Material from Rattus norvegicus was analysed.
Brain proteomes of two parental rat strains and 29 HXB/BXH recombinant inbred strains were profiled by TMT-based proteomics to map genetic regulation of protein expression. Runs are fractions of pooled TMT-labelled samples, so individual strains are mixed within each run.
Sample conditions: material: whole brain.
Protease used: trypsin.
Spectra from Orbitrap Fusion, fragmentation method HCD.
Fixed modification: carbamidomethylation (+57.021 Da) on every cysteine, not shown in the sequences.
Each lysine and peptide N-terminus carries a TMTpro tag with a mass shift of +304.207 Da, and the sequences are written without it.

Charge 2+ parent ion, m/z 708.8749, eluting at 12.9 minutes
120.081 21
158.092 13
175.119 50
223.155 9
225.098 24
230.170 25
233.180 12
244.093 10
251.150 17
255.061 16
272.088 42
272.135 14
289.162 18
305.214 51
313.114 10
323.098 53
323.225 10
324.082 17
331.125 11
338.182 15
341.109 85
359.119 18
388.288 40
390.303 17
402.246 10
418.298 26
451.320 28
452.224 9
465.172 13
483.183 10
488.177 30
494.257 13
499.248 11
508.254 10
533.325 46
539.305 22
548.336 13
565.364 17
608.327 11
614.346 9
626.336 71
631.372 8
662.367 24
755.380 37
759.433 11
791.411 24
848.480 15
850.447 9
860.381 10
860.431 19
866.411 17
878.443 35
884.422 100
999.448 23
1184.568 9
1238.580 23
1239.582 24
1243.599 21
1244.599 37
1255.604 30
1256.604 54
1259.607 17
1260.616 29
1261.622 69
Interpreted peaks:
y1	175.119
y2	289.162
y3	402.246
y4	539.305
y5	626.336
y6	755.380
y7	884.422
y8	999.448
b1	418.298
b2	533.325
b3	662.367
b4	791.411
b5	878.443
b6++	508.254
y1-NH3	158.092
y2-NH3	272.135
y5-H2O	608.327
y7-H2O	866.411
b5-H2O	860.431
b6-H2O++	499.248
a1	390.303
a5	850.447
internal SHI	338.182
internal SHIN	452.224
internal EESH	483.183
whole tag	305.214
Ranking: {"LDEESHINR": "99%"}
Mods: only the fixed ones
Formula: C53[13C]7H98N16[15N]2O21
Calculated monoisotopic mass: 1415.7329 Da
Precursor error: +1.6 ppm
Backbone bonds with an ion: 8 of 8
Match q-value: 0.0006
Protein match: Voltage-dependent R-type calcium channel subunit alpha-1E (Cacna1e, Q07652)
Precursor neutral mass: 1415.735 Da
Order not fixed by the main ion series: none